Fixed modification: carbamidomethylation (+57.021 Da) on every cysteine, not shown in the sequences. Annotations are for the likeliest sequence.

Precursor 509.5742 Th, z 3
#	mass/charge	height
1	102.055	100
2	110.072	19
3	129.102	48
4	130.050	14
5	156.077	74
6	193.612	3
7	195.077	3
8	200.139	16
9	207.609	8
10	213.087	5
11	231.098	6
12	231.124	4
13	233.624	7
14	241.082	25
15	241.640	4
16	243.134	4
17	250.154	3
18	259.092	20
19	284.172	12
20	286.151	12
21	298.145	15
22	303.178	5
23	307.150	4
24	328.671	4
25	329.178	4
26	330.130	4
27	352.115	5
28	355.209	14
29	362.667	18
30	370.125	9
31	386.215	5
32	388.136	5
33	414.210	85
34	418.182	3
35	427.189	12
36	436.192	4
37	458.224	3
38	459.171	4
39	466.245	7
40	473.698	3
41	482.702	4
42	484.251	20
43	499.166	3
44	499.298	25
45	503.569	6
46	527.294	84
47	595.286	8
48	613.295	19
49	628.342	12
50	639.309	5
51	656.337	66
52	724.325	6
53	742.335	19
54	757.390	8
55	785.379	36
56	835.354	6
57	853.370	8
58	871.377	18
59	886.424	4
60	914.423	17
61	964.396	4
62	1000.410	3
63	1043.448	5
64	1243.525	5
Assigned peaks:
mz,ion
156.077,y1
284.172,y2
355.209,y3
484.251,y4
613.295,y5
307.150,y5++
742.335,y6
871.377,y7
436.192,y7++
286.151,b2
414.210,b3
207.609,b3++
527.294,b4
656.337,b5
328.671,b5++
785.379,b6
914.423,b7
466.245,y4-H2O
233.624,y4-H2O++
595.286,y5-H2O
298.145,y5-H2O++
724.325,y6-H2O
362.667,y6-H2O++
853.370,y7-H2O
427.189,y7-H2O++
639.309,b5-NH3
386.215,a3
499.298,a4
628.342,a5
886.424,a7
503.569,precursor-H2O+++
200.139,int(AK)
231.098,int(EE-CO)
241.082,int(EE-H2O)
243.134,int(LE)
259.092,int(EE)
330.130,int(EEA)
370.125,int(EEE-H2O)
388.136,int(EEE)
458.224,int(EEAK)
459.171,int(EEEA)
102.055,immonium E
110.072,immonium H
Peptide call: REQLEEEEEAKH [99%]
PTMs: none
Molecular formula: C62H99N19O26
Monoisotopic mass: 1525.7009 Da
Error: -0.1 ppm
Matched intensity: 85%
Backbone bonds with an ion: 10 of 11
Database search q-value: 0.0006
Organism: Homo sapiens
Peptide ends: one end was not made by the enzyme

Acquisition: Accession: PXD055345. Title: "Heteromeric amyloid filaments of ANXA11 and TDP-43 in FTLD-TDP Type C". The sample was taken from Homo sapiens. Sample conditions: material: prefrontal cortex, sarkosyl-insoluble filament extract; clinical group: FTLD-TDP type C; extract: sarkosyl-insoluble, chymotrypsin digest; fraction: 5. Cleavage enzyme: chymotrypsin. Acquisition: HCD on Q Exactive Plus.